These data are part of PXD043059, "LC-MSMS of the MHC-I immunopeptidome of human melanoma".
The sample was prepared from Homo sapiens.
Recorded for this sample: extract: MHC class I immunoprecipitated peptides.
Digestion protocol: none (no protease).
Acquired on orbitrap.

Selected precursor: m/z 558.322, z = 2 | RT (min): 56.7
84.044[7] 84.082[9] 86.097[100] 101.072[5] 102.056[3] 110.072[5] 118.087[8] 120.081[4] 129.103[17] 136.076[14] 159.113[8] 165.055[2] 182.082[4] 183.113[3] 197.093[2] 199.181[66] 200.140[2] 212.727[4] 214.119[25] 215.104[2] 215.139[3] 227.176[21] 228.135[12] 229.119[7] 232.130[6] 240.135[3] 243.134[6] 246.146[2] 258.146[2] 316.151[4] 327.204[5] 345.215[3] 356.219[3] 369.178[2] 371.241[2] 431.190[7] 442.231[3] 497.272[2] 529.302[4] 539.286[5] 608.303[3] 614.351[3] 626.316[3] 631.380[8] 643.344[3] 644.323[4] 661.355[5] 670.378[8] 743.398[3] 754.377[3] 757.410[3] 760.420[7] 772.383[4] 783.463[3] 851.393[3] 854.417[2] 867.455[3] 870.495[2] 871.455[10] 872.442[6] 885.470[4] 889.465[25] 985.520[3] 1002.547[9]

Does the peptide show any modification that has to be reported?
No, none to report.

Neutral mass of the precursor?
First m/z − 1.00728, then × 2: 1114.629 Da.

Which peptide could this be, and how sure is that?
ILEEKGLSQV
Confidence in the match: 99%

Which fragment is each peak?
mz,ion
84.044,imm E-H2O
84.082,imm K-NH3
86.097,imm L/I
101.072,imm Q
102.056,imm E
118.087,y1
199.181,a2
215.139,int. LE-CO
227.176,b2
228.135,y2-H2O
229.119,y2-NH3
240.135,int. EK-H2O
243.134,int. LE
246.146,y2
258.146,int. EK
316.151,y3-NH3
356.219,b3
614.351,y6-NH3
631.380,y6
670.378,b6
743.398,y7-NH3
760.420,y7
783.463,b7
870.495,b8
871.455,y8-H2O
872.442,y8-NH3
889.465,y8
985.520,y9-NH3
1002.547,y9